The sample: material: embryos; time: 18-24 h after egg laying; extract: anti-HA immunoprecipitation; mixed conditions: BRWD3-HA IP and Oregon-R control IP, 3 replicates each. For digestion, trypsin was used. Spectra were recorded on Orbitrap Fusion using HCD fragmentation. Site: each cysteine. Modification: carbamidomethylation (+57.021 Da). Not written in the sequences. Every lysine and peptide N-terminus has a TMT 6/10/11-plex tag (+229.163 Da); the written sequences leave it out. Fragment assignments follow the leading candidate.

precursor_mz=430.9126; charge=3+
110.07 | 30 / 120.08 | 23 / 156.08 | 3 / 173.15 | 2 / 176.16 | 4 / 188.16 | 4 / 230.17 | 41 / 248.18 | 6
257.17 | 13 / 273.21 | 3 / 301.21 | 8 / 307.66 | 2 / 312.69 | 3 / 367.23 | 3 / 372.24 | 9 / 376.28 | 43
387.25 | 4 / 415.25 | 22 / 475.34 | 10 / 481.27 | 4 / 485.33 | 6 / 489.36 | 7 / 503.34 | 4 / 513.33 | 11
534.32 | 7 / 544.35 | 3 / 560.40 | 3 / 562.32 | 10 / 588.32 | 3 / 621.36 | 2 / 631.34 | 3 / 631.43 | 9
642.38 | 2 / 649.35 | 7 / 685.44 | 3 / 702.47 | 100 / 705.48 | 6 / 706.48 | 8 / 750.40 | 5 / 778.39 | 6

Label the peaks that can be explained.
y1 at 376.28 | y2 at 513.33 | y2²⁺ at 257.17 | y3 at 642.38 | b1 at 301.21 | b2 at 415.25 | b3 at 562.32 | b4 at 649.35 | b5 at 778.39 | y3-H2O²⁺ at 312.69 | b4-H2O at 631.34 | a1 at 273.21 | a2 at 387.25 | a3 at 534.32 | a4 at 621.36 | a5 at 750.40 | H immonium at 110.07 | F immonium at 120.08 | intact tag at 230.17

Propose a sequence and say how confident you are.
#1 ANFSEHK, probability 0.99

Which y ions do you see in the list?
y1, y2 and y3.

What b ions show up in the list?
b1, b2, b3, b4 and b5.

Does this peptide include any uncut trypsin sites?
No, none.

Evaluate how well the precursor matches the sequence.
Calculated m/z: 430.9117; error: +2.0 ppm.